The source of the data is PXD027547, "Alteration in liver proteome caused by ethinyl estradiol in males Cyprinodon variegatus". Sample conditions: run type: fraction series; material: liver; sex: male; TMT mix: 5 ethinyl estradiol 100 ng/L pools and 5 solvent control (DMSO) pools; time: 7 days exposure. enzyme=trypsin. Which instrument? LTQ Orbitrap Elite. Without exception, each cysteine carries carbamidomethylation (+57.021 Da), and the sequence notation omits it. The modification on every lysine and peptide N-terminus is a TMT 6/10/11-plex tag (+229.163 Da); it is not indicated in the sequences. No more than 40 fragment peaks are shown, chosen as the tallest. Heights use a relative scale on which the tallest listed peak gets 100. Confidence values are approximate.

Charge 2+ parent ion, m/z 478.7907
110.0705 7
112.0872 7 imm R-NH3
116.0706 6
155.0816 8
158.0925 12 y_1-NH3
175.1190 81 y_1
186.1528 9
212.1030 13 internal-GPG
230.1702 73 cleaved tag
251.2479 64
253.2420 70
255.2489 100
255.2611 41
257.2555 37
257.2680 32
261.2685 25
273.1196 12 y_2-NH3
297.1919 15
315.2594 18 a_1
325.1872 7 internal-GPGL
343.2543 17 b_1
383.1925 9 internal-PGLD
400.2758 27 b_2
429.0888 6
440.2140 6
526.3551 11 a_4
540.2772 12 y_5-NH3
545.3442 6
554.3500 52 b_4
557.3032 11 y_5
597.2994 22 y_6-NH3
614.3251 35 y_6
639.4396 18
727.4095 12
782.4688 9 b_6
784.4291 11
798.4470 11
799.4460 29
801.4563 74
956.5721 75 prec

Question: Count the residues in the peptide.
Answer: The peptide is 7 residues long.

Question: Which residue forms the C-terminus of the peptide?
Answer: It is arginine (R).

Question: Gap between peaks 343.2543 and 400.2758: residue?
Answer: The residue matching the gap of 57.0215 is glycine (G), residue mass 57.0215.

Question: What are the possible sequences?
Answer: LGPGLDR
Posterior probability: 98%
Runners-up: none close